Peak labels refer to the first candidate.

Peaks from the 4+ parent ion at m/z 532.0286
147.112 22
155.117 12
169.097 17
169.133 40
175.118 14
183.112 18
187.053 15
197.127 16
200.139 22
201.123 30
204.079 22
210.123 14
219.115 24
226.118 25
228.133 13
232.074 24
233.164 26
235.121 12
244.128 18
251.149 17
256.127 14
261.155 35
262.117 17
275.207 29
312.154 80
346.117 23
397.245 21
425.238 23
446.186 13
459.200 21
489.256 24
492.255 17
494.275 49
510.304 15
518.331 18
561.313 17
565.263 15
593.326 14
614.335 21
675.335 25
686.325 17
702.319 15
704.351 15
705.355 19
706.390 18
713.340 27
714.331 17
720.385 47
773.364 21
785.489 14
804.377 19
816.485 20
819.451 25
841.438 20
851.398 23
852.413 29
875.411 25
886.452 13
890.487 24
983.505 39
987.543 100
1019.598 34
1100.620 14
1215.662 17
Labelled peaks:
  147.11 y1
  204.08 a2
  232.07 b2
  256.13 int(PGT)
  275.21 y2
  312.15 int(PVD)
  346.12 b3
  425.24 int(PVDL)
  446.19 int(SDKD)
  459.20 b4
  494.28 y9++
  518.33 y4
  593.33 int(PVDLPA)
  706.39 y13++
  720.39 y6
  819.45 y7
  890.49 y8
  987.54 y9
  1100.62 y10
  1215.66 y11
Interpretation: GC(pam)NLPGTPVDLPAVSDKDKK
Probability correct: 75%
Precursor neutral mass: 2124.085 Da

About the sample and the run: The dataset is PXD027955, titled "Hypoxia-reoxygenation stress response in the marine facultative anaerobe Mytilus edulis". The sample is from Mytilus edulis. The sample: material: digestive gland mitochondria; extract: phosphoprotein enrichment; treatment: normoxic control. The digestion used trypsin. Source instrument: Q Exactive.